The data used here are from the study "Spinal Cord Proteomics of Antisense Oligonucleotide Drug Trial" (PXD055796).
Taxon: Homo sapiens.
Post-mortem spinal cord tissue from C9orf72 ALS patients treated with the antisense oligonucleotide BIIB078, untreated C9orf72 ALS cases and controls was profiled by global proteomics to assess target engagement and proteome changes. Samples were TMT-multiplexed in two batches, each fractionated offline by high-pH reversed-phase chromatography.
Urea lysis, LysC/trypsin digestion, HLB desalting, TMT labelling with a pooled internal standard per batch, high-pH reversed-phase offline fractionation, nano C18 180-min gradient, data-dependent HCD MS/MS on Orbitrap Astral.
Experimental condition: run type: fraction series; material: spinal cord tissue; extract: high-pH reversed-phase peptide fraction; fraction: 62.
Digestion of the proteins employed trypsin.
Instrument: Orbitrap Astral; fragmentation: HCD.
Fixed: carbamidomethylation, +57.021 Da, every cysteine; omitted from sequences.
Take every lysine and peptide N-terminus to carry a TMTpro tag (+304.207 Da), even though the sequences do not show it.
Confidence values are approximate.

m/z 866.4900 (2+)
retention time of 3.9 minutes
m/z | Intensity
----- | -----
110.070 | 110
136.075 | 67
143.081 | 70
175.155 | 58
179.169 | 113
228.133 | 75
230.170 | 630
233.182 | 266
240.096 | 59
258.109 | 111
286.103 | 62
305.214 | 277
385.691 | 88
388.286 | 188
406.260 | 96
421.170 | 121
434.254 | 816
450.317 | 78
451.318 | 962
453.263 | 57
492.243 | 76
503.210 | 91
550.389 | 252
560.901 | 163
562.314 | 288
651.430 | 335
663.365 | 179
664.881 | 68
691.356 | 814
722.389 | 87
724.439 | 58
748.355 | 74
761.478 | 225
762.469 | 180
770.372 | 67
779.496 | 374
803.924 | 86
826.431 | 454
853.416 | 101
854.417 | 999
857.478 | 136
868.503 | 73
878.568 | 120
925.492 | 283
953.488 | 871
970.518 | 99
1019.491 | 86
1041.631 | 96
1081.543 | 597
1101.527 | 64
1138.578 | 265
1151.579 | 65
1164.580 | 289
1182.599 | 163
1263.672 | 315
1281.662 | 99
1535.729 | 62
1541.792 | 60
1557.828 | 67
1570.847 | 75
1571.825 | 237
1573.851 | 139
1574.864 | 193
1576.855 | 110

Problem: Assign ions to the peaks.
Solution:
ion	m/z
imm. Y	136.08
int VQ	228.13
int QE-H2O	240.10
int QE	258.11
cleaved tag	305.21
a1	406.26
int QEY	421.17
b1	434.25
y1	451.32
int YVQT	492.24
y2	550.39
b2	562.31
y3	651.43
a3	663.37
b3	691.36
y4-H2O	761.48
y4-NH3	762.47
y4	779.50
b4	854.42
parent-H2O^2+	857.48
y5	878.57
a5	925.49
b5	953.49
y6	1041.63
b6	1081.54
b7-H2O	1164.58
b7	1182.60
b8-H2O	1263.67
b8	1281.66

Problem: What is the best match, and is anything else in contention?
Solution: EQEYVQTVK
Confidence: 99%

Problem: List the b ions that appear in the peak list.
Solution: b1, b2, b3, b4, b5, b6, b7 and b8.

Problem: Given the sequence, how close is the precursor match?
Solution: We calculate m/z 866.4923, so the error is -2.6 ppm.

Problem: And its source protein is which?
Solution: Annexin A1 (ANXA1, P04083), residues 18 to 26.

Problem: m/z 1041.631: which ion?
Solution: The ion y6 accounts for m/z 1041.631: the last 6 residues (YVQTVK), charge 1+.